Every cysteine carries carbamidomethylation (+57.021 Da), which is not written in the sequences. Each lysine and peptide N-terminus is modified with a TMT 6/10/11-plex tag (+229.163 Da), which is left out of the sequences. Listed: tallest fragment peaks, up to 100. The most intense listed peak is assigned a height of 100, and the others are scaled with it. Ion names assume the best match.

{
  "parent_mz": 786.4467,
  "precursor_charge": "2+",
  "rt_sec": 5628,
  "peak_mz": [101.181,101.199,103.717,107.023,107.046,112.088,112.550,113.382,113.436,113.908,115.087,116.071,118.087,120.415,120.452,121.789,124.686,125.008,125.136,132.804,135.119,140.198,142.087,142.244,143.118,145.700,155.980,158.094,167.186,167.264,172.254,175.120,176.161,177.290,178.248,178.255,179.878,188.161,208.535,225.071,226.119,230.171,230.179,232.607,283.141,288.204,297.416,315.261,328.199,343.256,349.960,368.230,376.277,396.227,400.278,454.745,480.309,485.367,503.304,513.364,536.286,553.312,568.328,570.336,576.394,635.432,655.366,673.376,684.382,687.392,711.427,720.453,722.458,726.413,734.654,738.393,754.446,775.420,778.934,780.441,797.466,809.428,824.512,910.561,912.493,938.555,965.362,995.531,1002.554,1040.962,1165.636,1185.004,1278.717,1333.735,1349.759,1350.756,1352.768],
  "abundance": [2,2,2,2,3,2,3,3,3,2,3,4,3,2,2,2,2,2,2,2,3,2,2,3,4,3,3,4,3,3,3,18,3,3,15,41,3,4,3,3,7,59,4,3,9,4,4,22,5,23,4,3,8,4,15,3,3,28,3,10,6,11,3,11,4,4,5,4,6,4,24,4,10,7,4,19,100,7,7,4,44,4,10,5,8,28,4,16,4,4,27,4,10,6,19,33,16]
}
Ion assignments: y_1+ +R = 175.12 | y_2+ +L = 288.20 | y_5+ +PQG = 570.34 | y_6+ +N = 684.38 | y_7+ +L = 797.47 | y_8+ +D = 912.49 | b_1+ +L = 343.26 | b_2+ +G = 400.28 | b_3+ +I = 513.36 | b_5+ +M[Oxidation]D = 775.42 | b_7+ +LN = 1002.55 | y_1-NH3+ = 158.09 | y_3-NH3+ = 328.20 | y_5-NH3+ = 553.31 | y_7-NH3+ = 780.44 | y_9-CH4SO+ = 995.53 | y_11-CH4SO+ = 1165.64 | b_5-CH4SO+ = 711.43 | b_6-CH4SO+ = 824.51 | b_7-CH4SO+ = 938.56 | a_1+ = 315.26 | a_3+ = 485.37 | prec-CH4SO++ = 754.45 | int(PQG) = 283.14 | int(PQGL) = 396.23 | Imm-R-NH3 = 112.09 | tag ion = 230.17
Interpretation: LGIM[Oxidation]DLNPQGLR
Estimated confidence: almost certain
Modified residues: oxidation on M4 | Mass error: +5.4 ppm | Intensity explained: 57% | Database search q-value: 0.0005 | From protein: Dipeptidase (Dhaf_2770, B8FX75) | Protein's organism: Desulfitobacterium hafniense

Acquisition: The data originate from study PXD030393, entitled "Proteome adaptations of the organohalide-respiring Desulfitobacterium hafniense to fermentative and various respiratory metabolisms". organism=Desulfitobacterium hafniense DCB-2. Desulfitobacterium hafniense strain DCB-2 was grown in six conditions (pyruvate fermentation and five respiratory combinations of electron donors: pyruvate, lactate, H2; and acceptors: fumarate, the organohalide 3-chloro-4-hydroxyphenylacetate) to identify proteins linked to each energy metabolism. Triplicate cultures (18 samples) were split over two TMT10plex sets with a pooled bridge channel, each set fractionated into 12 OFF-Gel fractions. Conditions of this sample: strain: DCB-2; material: cells; extract: OFF-Gel peptide fraction; fraction: 06. The proteins were cleaved with trypsin. Which instrument and fragmentation? Orbitrap Fusion Lumos and HCD.